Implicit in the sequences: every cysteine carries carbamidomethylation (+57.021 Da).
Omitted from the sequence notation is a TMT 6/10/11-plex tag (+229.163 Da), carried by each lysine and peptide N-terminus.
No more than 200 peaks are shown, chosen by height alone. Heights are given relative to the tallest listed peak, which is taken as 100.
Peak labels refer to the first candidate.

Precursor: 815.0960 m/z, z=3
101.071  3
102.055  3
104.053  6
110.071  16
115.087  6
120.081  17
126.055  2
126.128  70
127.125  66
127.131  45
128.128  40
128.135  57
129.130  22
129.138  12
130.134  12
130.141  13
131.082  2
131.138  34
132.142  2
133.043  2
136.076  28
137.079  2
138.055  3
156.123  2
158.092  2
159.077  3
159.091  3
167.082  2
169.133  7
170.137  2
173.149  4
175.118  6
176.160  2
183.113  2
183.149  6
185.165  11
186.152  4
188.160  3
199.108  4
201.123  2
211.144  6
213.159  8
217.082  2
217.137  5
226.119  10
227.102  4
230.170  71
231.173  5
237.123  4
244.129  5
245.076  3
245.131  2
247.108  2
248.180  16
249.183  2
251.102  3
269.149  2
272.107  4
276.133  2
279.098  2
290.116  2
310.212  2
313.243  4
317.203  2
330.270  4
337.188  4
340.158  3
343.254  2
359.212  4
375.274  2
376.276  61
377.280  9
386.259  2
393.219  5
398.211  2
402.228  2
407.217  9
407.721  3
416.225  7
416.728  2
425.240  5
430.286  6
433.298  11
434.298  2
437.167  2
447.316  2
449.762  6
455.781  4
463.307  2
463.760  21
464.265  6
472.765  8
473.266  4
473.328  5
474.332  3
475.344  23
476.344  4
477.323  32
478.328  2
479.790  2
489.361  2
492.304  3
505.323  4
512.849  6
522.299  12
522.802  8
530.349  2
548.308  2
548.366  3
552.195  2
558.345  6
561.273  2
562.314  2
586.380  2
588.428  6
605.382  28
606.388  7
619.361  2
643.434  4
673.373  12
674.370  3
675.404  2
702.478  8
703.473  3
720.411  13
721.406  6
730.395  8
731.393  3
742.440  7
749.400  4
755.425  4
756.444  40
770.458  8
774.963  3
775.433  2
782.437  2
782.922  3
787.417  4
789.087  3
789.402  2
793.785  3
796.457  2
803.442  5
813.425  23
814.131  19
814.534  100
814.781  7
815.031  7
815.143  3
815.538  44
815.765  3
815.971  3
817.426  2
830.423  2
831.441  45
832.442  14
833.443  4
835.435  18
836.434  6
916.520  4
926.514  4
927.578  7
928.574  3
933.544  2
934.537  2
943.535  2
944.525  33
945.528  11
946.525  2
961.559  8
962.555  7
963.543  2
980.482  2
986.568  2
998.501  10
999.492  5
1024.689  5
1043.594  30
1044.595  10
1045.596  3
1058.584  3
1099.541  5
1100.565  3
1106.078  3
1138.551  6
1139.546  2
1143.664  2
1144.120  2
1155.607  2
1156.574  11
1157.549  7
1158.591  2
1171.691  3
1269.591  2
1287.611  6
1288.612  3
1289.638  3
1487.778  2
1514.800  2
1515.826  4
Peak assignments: 376.276 = y1 +K | 477.323 = y2 +T | 548.366 = y3 +A | 605.382 = y4 +G | 720.411 = y5 +D | 835.435 = y6 +D | 998.501 = y7 +Y | 1099.541 = y8 +T | 1156.574 = y9 +G | 1287.611 = y10 +M | 317.203 = b1 +S | 430.286 = b2 +I | 558.345 = b3 +Q | 673.373 = b4 +D | 730.395 = b5 +G | 831.441 = b6 +T | 944.525 = b7 +I | 1043.594 = b8 +V | 817.426 = y6-H2O | 980.482 = y7-H2O | 1138.551 = y9-H2O | 1269.591 = y10-H2O | 813.425 = b6-H2O | 926.514 = b7-H2O | 530.349 = a3 | 803.442 = a6 | 131.082 = internal GT-CO | 159.077 = internal GT | 185.165 = internal IV-CO | 213.159 = internal IV | 217.137 = internal LM-CO | 245.131 = internal LM | 251.102 = internal YD-CO | 272.107 = internal MGT-H2O | 279.098 = internal YD | 290.116 = internal MGT | 437.167 = internal GTYD | 101.071 = immonium Q | 104.053 = immonium M | 136.076 = immonium Y | 230.170 = tag ion | 126.128 = tag reporter | 127.125 = tag reporter | 127.131 = tag reporter | 128.128 = tag reporter | 128.135 = tag reporter | 129.130 = tag reporter | 129.138 = tag reporter | 130.134 = tag reporter | 130.141 = tag reporter | 131.138 = tag reporter | 132.142 = tag reporter M+1 | 137.079 = immonium Y M+1 | 231.173 = tag ion M+1 | 377.280 = y1 M+1 | 478.328 = y2 M+1 | 606.388 = y4 M+1 | 731.393 = b5 M+1 | 832.442 = b6 M+1 | 833.443 = b6 M+2 | 836.434 = y6 M+1 | 945.528 = b7 M+1 | 946.525 = b7 M+2 | 1044.595 = b8 M+1 | 1045.596 = b8 M+2 | 1139.546 = y9-H2O M+1 | 1288.612 = y10 M+1
Call: SIQDGTIVLMGTYDDGATK 99%
Chemical formula: C100[13C]8H177N23[15N]2O36S; Theoretical neutral mass: 2442.2718 Da; Precursor mass error: -2.3 ppm; Cleavages seen: 18 of 18; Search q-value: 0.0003; Neutral mass: 2442.266 Da; Order not fixed by the main ion series: none

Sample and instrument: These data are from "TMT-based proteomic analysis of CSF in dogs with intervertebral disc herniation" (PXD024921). The sample was prepared from Canis lupus familiaris. Protease: trypsin. Which instrument? Q Exactive Plus.